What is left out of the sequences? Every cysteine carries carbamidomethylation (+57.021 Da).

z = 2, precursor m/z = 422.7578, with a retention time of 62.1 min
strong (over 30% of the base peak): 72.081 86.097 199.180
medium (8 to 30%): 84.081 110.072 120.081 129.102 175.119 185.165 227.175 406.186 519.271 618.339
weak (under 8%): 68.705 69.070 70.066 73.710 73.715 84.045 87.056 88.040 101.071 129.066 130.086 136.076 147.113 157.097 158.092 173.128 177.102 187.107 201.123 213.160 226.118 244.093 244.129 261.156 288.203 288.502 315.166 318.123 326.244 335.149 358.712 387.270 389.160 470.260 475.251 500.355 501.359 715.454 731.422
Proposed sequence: ILVLACR [0.99]
Elemental formula: C37H69N11O9S
Calculated mass: 843.5000 Da
Precursor error: +1.2 ppm
Bond coverage: 6 of 6
Source protein: Calcium-transporting ATPase (NEMVEDRAFT_v1g166010, A7S3H9)
Location: 584-590
Protein's organism: Nematostella vectensis
Residues the ladder does not order: none
Marked peaks: immonium V 72.081, immonium L/I 86.097, y1-NH3+ 158.092, y1+ 175.119, int. LV-CO 185.165, a2+ 199.180, int. LV 213.160, b2+ 227.175, y2-NH3+ 318.123, b3+ 326.244, y2+ 335.149, y3-NH3+ 389.160, y3+ 406.186, y4+ 519.271, y5+ 618.339, y6+ 731.422

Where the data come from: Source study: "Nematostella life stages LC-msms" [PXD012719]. Taxon: Nematostella vectensis. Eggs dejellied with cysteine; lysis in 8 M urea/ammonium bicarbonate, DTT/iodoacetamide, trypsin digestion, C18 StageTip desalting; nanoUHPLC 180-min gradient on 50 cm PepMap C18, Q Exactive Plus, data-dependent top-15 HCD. Digestion was done with trypsin. The fragmentation method was HCD.